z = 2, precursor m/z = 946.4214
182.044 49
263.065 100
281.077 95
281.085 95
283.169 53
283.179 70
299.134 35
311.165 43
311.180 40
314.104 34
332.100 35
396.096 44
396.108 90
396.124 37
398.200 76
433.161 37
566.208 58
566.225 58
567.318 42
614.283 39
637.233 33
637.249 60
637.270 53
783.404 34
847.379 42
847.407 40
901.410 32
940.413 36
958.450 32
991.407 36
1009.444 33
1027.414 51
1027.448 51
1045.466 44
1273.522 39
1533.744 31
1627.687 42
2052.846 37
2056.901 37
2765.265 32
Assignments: y2-H2O+ at 263.07, y2+ at 281.08, b4+ at 299.13, int(PGGV) at 311.17, y3+ at 396.11, b5+ at 398.20, int(SESE) at 433.16, y5+ at 566.21, int(PLAGLD) at 567.32, b7+ at 614.28, y6+ at 637.25, y8+ at 847.38, b10+ at 901.41, b11-H2O+ at 940.41, y10+ at 991.41, b12-H2O+ at 1027.45, b12+ at 1045.47
Suggested sequence: SPGGVSESEAGSPLAGLDM[Oxidation]D
ID confidence: very likely, 90%
Molecular formula: C76H122N20O34S
Monoisotopic mass: 1890.8153 Da
Bond coverage: 9 of 19
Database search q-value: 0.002
Protein's organism: Homo sapiens

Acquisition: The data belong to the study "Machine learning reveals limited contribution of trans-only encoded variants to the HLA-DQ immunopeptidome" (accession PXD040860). Origin (species): Homo sapiens. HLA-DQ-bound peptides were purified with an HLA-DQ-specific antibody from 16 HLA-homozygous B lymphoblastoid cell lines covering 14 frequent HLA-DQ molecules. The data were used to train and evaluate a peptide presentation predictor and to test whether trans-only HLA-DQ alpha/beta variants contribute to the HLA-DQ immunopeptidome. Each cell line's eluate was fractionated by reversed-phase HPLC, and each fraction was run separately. Experimental condition: run type: fraction series; strain: IHW09043; material: HLA-homozygous B lymphoblastoid cells; medium: RPMI with 15% fetal bovine serum and sodium pyruvate; extract: HLA-DQ-bound peptides (SPVL3 antibody affinity eluate); fraction: RP-HPLC fraction 23. Digestion protocol: none (no protease). Spectrometer: TripleTOF 5600.